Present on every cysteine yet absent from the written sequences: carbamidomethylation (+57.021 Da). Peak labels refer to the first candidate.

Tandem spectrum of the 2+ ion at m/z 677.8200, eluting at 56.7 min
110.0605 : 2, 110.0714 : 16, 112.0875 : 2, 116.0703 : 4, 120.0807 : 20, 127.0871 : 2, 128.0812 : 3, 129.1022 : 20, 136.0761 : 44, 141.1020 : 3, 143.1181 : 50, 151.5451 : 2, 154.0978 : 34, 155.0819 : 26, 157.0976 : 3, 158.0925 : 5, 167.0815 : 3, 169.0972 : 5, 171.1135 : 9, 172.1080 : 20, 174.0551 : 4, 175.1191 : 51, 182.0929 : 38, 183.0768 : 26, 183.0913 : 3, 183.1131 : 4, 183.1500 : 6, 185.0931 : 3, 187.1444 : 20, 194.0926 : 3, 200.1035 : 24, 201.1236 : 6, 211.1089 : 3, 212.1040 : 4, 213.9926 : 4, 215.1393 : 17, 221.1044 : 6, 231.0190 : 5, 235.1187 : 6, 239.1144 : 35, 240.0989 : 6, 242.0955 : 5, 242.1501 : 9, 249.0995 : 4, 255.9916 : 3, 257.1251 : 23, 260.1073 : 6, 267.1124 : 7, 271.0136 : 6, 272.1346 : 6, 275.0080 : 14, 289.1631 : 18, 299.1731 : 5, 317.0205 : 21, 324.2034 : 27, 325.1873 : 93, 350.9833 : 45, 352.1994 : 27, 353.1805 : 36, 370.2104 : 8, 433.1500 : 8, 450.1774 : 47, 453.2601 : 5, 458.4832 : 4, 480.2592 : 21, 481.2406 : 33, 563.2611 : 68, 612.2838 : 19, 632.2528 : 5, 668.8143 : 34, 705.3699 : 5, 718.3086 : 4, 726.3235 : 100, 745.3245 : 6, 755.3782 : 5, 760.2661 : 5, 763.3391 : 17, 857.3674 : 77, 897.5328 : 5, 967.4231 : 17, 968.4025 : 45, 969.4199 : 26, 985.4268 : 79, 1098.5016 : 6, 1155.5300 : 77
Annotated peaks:
175.1191  y1 +R
450.1774  y3 +CN[+0.9840]
563.2611  y4 +L
726.3235  y5 +Y
857.3674  y6 +M
985.4268  y7 +Q
1098.5016  y8 +I
1155.5300  y9 +G
200.1035  b2 +QA
257.1251  b3 +G
370.2104  b4 +I
158.0925  y1-NH3
272.1346  y2-H2O
433.1500  y3-NH3
968.4025  y7-NH3
182.0929  b2-H2O
183.0768  b2-NH3
239.1144  b3-H2O
240.0989  b3-NH3
352.1994  b4-H2O
353.1805  b4-NH3
480.2592  b5-H2O
481.2406  b5-NH3
612.2838  b6-NH3
172.1080  a2
668.8143  parent-H2O++
143.1181  int(GI-CO)
171.1135  int(GI)
242.1501  int(IQ)
260.1073  int(QM)
299.1731  int(GIQ)
112.0875  R-NH3 immonium
136.0761  Y immonium
Match: QAGIQMYLCN[+0.9840]R
Match probability: 0.90
PTMs: deamidation on N10
Molecular formula: C56H91N17O18S2
Calculated monoisotopic mass: 1353.6169 Da
Precursor error: +6.3 ppm
Bond coverage: 8 of 10
Protein: Procollagen galactosyltransferase 2 (COLGALT2, Q8IYK4)
Residues: 276-286
Measured neutral mass: 1353.625 Da
Order not shown by the fragments: Q1-A2, C9-N10

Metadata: The sample material stems from Homo sapiens. Proteolysis was carried out with trypsin. These are HCD spectra.